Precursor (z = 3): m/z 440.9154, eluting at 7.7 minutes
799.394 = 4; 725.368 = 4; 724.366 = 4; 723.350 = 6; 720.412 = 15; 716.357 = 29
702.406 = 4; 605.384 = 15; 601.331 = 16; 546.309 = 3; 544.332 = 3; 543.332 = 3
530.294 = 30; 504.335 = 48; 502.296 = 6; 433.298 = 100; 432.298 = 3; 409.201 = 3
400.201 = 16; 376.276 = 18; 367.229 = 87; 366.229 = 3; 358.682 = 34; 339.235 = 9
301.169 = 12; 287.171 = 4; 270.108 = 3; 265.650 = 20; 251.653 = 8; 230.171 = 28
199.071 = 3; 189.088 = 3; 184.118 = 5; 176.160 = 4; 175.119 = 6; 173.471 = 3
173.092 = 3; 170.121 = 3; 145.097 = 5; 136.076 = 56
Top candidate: (tmt)-HYADTAGK(tmt) [confident, 99%]
Modified residues: a TMT 6/10/11-plex tag on the N-terminus and a TMT 6/10/11-plex tag on K8
Molecular formula: C53[13C]8H95N13[15N]2O17
Monoisotopic mass: 1319.7239 Da
Mass error: +0.3 ppm
Explained intensity: 89%
Bonds covered: 7 of 7
From protein: Proteasome subunit alpha type (CHLRE_01g030850v5, A8HQI6)
Protein positions: 177-184
Precursor neutral mass: 1319.724 Da
Order not fixed by the main ion series: none
Marked peaks: {"376.276": "y1+", "433.298": "y2+", "504.335": "y3+", "605.384": "y4+", "720.412": "y5+", "367.229": "b1+", "184.118": "b1++", "530.294": "b2+", "265.650": "b2++", "601.331": "b3+", "301.169": "b3++", "716.357": "b4+", "358.682": "b4++", "702.406": "y5-H2O+", "799.394": "b5-H2O+", "400.201": "b5-H2O++", "339.235": "a1+", "502.296": "a2+", "145.097": "int TA-CO", "173.092": "int TA", "136.076": "imm. Y", "230.171": "cleaved tag"}

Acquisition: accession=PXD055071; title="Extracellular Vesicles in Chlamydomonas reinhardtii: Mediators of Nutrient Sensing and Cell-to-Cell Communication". The sample was sourced from Chlamydomonas reinhardtii. Recorded for this sample: material: extracellular vesicles from culture medium. Digest: trypsin. How were the spectra acquired? On Orbitrap Fusion, using HCD.